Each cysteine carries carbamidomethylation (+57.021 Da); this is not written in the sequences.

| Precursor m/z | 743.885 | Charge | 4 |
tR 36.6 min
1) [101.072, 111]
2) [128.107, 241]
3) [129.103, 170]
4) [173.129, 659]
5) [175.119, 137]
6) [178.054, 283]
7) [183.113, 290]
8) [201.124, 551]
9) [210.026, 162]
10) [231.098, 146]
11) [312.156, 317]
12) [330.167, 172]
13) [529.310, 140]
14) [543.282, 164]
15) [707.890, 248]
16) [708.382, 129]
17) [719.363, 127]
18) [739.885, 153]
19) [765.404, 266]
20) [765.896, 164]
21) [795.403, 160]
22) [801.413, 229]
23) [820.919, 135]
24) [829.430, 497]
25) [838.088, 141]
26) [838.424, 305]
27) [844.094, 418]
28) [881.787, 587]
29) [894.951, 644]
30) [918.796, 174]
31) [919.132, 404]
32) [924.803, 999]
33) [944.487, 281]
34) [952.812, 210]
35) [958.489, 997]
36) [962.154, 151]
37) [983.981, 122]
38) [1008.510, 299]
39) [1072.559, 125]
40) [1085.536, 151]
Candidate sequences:
- VTELEQEKQVMQDELDRKEEQVLR: secure
Molecular formula: C124H210N36O46S
Protein: Unconventional myosin-Va (MYO5A, Q9Y4I1)
Position in protein: 1162-1185
Species: Homo sapiens
Neutral mass: 2971.511 Da
Residues the ladder does not order: E5-E7, E14-D16, R17-L23
Fragment annotation:
1) [101.072, 111] = immonium Q
2) [128.107, 241] = ?
3) [129.103, 170] = ?
4) [173.129, 659] = a2
5) [175.119, 137] = y1
6) [178.054, 283] = ?
7) [183.113, 290] = b2-H2O
8) [201.124, 551] = b2
9) [210.026, 162] = ?
10) [231.098, 146] = int TE
11) [312.156, 317] = b3-H2O
12) [330.167, 172] = b3
13) [529.310, 140] = y8 2+
14) [543.282, 164] = b9 2+
15) [707.890, 248] = y11 2+
16) [708.382, 129] = ?
17) [719.363, 127] = ?
18) [739.885, 153] = ?
19) [765.404, 266] = y12 2+
20) [765.896, 164] = ?
21) [795.403, 160] = ?
22) [801.413, 229] = ?
23) [820.919, 135] = y13-NH3 2+
24) [829.430, 497] = y13 2+
25) [838.088, 141] = ?
26) [838.424, 305] = ?
27) [844.094, 418] = y20 3+
28) [881.787, 587] = y21 3+
29) [894.951, 644] = y14 2+
30) [918.796, 174] = ?
31) [919.132, 404] = ?
32) [924.803, 999] = y22 3+
33) [944.487, 281] = y15 2+
34) [952.812, 210] = ?
35) [958.489, 997] = y23 3+
36) [962.154, 151] = ?
37) [983.981, 122] = ?
38) [1008.510, 299] = y16 2+
39) [1072.559, 125] = y17 2+
40) [1085.536, 151] = ?

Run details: Organism(s): Homo sapiens. Recorded for this sample: strain: HUVEC; material: endothelial cell lysate immunoprecipitate; treatment: untreated; time: 0 min; extract: control IP (mouse IgG); method: nanoLC-MS/MS Q Exactive, label-free DDA. Proteolysis: trypsin. How were the ions fragmented? By HCD.